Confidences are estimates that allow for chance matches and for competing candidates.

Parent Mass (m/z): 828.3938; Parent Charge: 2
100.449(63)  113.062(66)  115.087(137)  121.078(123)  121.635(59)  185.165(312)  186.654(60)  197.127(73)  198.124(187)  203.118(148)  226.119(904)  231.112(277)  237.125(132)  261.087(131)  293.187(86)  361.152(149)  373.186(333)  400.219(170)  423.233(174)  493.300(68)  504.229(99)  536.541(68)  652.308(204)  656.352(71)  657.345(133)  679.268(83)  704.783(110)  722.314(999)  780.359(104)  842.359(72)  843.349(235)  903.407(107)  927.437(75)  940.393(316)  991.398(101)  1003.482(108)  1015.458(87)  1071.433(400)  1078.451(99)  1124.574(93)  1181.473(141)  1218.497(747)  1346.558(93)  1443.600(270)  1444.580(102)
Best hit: VIPQFMC[+57.0215]QGGDFTR
How sure: 90%
Formula: C72H110N20O21S2 | Calculated mass: 1654.7596 Da | Intensity explained: 60% | Bonds covered: 8 of 13 | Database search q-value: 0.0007 | Protein match: Peptidyl-prolyl cis-trans isomerase (LOC112286378, A0A7I4FBW4) | Species: Physcomitrium patens | Stretches of unproven order: V1-I2, G9-D11, F12-R14
Peak assignments: 423.233 is y3, 652.308 is y6, 780.359 is y7, 940.393 is y8, 1071.433 is y9, 1218.497 is y10, 1346.558 is y11, 1443.600 is y12, 722.314 is y12^2, 185.165 is a2, 198.124 is int. PQ-CO, 226.119 is int. PQ, 373.186 is int. PQF, 504.229 is int. PQFM

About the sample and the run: The analysed material came from Physcomitrium patens. The study asks how loss of the plastid/mitochondrial glutathione reductase GR1 affects the moss proteome and redox balance. Wild-type background (redox sensor line) and gr1 knockout protonema were metabolically labelled with 15N and mixed, under low light or after 1 h of high light, with one label swap per light condition. The sample: material: protonema; treatment: high light; time: 1 h; mixed genotypes: wild type background (plastid roGFP2 sensor line) and gr1 knockout. Proteins were cut into peptides with trypsin. Spectra were recorded on Q Exactive using HCD fragmentation.